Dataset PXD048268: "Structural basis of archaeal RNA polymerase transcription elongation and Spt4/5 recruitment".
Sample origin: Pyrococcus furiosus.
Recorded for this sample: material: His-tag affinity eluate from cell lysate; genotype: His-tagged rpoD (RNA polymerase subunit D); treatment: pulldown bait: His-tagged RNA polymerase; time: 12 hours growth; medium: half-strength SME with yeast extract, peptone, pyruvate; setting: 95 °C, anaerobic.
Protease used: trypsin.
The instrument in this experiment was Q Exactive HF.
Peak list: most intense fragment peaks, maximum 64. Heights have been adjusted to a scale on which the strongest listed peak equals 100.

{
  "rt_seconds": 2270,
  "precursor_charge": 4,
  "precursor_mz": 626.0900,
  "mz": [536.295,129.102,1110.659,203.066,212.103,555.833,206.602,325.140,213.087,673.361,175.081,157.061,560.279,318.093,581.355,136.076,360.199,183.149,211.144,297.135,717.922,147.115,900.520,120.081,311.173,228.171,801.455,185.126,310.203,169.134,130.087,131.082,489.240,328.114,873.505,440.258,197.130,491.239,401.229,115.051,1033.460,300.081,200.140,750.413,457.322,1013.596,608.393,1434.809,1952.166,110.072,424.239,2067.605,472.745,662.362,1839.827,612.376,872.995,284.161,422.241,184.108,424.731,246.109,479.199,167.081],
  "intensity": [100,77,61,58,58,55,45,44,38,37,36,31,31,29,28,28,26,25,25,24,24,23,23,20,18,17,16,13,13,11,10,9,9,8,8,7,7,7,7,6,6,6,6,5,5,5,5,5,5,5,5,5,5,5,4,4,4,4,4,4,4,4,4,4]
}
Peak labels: 360.199 is y3 +GQR; 489.240 is y4 +E; 560.279 is y5 +A; 673.361 is y6 +L; 801.455 is y7 +K; 401.229 is y7^2; 900.520 is y8 +V; 1013.596 is y9 +I; 1110.659 is y10 +P; 555.833 is y10^2; 612.376 is y11^2 +I; 717.922 is y13^2 +PN; 872.995 is y16^2 +PVN; 203.066 is b2 +SD; 318.093 is b3 +D; 300.081 is b3-H2O; 328.114 is internal DDP; 422.241 is internal PNIP
Shortlist: {"SDDPDVKPVNPNIPIVKLAEGQR": 0.99}
Mods: none
Calculated monoisotopic mass: 2500.3286 Da
Precursor mass error: +0.9 ppm
Matched intensity: 33%
From protein: DNA-directed RNA polymerase subunit Rpo3 (rpo3, Q8U0E4)
Location: 108-130
Order not fixed by the main ion series: S1-D2, P4-K7, P8-N10, P11-N12, G21-R23